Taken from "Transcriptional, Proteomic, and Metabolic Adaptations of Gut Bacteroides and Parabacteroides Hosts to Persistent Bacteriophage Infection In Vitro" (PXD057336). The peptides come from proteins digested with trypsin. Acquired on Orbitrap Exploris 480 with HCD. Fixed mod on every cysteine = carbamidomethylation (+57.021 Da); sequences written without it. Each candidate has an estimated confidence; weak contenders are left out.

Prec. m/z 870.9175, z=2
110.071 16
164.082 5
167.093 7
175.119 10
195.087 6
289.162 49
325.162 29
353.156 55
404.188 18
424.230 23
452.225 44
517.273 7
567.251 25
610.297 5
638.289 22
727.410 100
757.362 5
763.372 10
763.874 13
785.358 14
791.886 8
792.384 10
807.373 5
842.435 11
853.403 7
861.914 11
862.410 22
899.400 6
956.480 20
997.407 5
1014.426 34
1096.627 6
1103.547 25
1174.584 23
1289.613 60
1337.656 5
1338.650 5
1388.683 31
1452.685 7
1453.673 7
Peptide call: ASGHVDAFNDPLIDNR (0.99)
PTMs: none; Share of listed intensity explained: 96%; Backbone bonds with an ion: 13 of 15; Source protein: Glycine--tRNA ligase (glyQS, A0A139KUN0); Residues: 78-93; Residues whose order the peaks leave open: A1-S2, P11-L12
Fragment annotation:
727.410 → y_6
1289.613 → y_11
353.156 → b_4
289.162 → y_2
452.225 → b_5
1014.426 → b_10
1388.683 → y_12
325.162 → a_4
1103.547 → y_9
567.251 → b_6
1174.584 → y_10
424.230 → a_5
862.410 → p-NH3^2
638.289 → b_7
956.480 → y_8
404.188 → y_3
110.071 → imm. H
785.358 → b_8
763.874 → y_13^2+i
842.435 → y_7
861.914 → p-H2O^2
792.384 → y_14^2+i
763.372 → y_13^2
175.119 → y_1
791.886 → y_14^2
167.093 → int GH-CO
1452.685 → b_14
517.273 → y_4
899.400 → b_9
195.087 → int GH
997.407 → b_10-NH3
610.297 → a_7
1338.650 → b_13+i
1337.656 → b_13
757.362 → a_8